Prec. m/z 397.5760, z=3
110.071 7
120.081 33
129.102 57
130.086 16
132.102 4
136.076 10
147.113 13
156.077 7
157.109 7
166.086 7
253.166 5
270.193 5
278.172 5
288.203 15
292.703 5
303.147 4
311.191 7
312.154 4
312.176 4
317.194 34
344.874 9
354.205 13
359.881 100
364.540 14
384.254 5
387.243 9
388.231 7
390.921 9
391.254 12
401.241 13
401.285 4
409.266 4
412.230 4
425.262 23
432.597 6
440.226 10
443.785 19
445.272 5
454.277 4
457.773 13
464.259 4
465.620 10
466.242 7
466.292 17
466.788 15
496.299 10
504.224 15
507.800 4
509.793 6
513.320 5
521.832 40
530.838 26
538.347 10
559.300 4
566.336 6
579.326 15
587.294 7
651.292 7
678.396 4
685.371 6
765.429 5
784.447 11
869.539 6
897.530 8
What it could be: {"RRLSVYRQI": "90%"}
Bonds covered: 6 of 8
Protein: Protein PML (PML, P29590)
Order not shown by the fragments: R7-Q8
Peak labels:
m/z 132.102: y1
m/z 136.076: imm(Y)
m/z 157.109: b2(2+)
m/z 388.231: b6(2+)
m/z 409.266: b3-NH3
m/z 457.773: b7-NH3(2+)
m/z 496.299: b4-NH3
m/z 513.320: b4
m/z 579.326: y4
m/z 678.396: y5
m/z 765.429: y6

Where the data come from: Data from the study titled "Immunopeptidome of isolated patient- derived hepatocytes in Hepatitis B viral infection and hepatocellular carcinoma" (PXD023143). Material from Homo sapiens was analysed. Experimental condition: extract: HLA-I bound peptides (immunoprecipitation). No protease step here; the peptides were measured undigested. MS/MS on Orbitrap Fusion Lumos, fragmentation by HCD.